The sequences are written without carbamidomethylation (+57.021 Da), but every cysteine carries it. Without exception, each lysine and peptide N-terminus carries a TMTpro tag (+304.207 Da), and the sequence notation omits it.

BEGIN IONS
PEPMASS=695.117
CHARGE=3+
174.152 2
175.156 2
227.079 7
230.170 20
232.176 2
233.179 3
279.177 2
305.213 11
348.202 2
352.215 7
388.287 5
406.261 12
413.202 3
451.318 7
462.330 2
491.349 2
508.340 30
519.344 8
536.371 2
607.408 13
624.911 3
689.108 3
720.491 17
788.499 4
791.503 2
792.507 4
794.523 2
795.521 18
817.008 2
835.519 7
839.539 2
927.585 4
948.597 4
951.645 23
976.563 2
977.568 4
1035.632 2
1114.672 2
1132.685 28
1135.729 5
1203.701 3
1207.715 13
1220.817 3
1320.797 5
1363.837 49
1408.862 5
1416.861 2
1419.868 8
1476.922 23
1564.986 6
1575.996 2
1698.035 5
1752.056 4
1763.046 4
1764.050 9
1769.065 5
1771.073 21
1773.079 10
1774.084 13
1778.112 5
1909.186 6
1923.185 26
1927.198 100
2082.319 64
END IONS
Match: TIKPSLDLVGK
Estimated probability: 80%
Other possibilities: TLKPSLDLVGK, probability 15%
These differ only by I and L, which have the same mass.
Measured neutral mass: 2082.329 Da
Fragment matches (first sequence): 451.318 [y1] | 508.340 [y2] | 607.408 [y3] | 720.491 [y4] | 835.519 [y5] | 948.597 [y6] | 1035.632 [y7] | 1132.685 [y8] | 1564.986 [y9] | 839.539 [y10++] | 406.261 [b1] | 519.344 [b2] | 951.645 [b3] | 1135.729 [b5] | 624.911 [b6++] | 1363.837 [b7] | 1476.922 [b8] | 1575.996 [b9] | 788.499 [b9++] | 817.008 [b10++] | 1114.672 [y8-H2O] | 491.349 [a2] | 689.108 [p-H2O+++] | 413.202 [internal-PSLD] | 305.213 [tag ion]

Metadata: Digestion protease: trypsin. Instrument for these spectra: Orbitrap Exploris 480. These are deconvoluted peaks, so an ion of higher charge, the precursor included, can appear at its 1+ m/z.